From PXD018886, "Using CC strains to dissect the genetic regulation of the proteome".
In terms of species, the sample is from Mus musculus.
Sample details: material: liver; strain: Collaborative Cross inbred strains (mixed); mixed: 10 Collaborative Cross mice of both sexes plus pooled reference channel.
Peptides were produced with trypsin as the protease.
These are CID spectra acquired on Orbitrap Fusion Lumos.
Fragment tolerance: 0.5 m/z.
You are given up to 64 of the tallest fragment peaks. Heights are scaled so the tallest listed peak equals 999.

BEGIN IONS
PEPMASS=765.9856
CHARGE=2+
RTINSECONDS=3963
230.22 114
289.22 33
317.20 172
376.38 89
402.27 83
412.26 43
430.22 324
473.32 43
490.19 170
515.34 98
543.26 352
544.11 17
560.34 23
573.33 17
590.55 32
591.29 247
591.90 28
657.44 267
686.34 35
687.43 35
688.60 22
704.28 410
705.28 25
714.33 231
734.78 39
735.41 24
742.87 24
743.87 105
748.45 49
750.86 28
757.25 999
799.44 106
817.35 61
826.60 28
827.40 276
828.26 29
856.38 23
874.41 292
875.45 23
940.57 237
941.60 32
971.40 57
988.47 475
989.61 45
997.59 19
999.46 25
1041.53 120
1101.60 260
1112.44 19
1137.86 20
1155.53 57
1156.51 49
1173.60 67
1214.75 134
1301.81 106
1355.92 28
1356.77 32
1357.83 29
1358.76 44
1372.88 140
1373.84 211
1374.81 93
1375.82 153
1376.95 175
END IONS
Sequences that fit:
1) [+229.1629]-SLINGILTNK[+229.1629], very strong
Elemental formula: C63[13C]8H125N15[15N]2O19 | Calculated monoisotopic mass: 1529.9547 Da | Precursor error: +1.3 ppm | Bonds covered: 9 of 9 | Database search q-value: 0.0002 | Species: Mus musculus | Precursor neutral mass: 1529.957 Da | Order taken from the database: none
What each peak is: 757.25 prec-H2O^2+, 988.47 y7, 704.28 y4, 543.26 b3, 430.22 b2, 874.41 y6, 827.40 b6, 657.44 b4, 1101.60 y8, 591.29 y3, 940.57 b7, 714.33 b5, 317.20 b1, 490.19 y2, 1214.75 y9, 1041.53 b8, 799.44 y5-H2O or a6, 515.34 a3, 402.27 a2, 817.35 y5, 971.40 y7-NH3, 1155.53 b9, 1156.51 b9 13C, 989.61 y7 13C, 473.32 y2-NH3, 412.26 b2-H2O, 687.43 y4-NH3, 289.22 a1, 941.60 b7 13C, 828.26 b6 13C, 705.28 y4 13C, 875.45 y6 13C, 856.38 y6-H2O, 573.33 y3-H2O, 544.11 b3 13C